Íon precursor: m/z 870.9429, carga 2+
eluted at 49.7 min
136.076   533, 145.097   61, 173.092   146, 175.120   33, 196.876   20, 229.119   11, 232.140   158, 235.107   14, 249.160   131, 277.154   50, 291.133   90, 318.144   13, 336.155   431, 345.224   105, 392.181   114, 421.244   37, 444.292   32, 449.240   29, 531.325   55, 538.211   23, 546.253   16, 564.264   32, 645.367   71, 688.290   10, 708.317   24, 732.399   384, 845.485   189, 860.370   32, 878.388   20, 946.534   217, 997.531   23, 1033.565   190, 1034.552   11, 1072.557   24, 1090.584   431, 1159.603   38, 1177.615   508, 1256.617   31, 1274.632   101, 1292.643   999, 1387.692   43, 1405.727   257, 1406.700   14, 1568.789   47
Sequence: TAYIDSGSTISNSVIGR [0.99]
Elemental formula: C73H121N21O28
Error: +1.3 ppm
Bond coverage: 15 of 16
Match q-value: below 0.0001
Source protein: Mannose-1-phosphate guanyltransferase (SMACR_08304, A0A8S8ZQ17)
Neutral mass: 1739.871 Da
Residues whose order the peaks leave open: T1-A2
Annotated peaks: 1292.64 is y13 | 136.08 is Imm-Y | 1177.62 is y12 | 1090.58 is y11 | 336.16 is b3 | 732.40 is y7 | 1405.73 is y14 | 946.53 is y9 | 1033.57 is y10 | 845.49 is y8 | 232.14 is y2 | 173.09 is b2 | 249.16 is internal-YI-CO | 392.18 is internal-YID | 345.22 is y3 | 1274.63 is y13-H2O | 645.37 is y6 | 145.10 is a2 | 531.33 is y5 | 277.15 is internal-YI | 1568.79 is y15 | 1159.60 is y12-H2O | 421.24 is a4 | 175.12 is y1 | 444.29 is y4 | 564.26 is b5 | 449.24 is b4 | 708.32 is b7 | 878.39 is b9-H2O | 546.25 is b5-H2O | 235.11 is internal-AY | 318.14 is b3-H2O | 229.12 is internal-ID

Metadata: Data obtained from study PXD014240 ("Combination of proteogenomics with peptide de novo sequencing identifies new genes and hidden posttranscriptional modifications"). Material from Sordaria macrospora was analysed. Conditions of this sample: strain: R19027 (wild type); genotype: wild type; genome: PRJNA391581; material: mycelium; time: 7 days; medium: BMM liquid medium; method: trypsin digestion, pH 8. The digest was prepared with trypsin.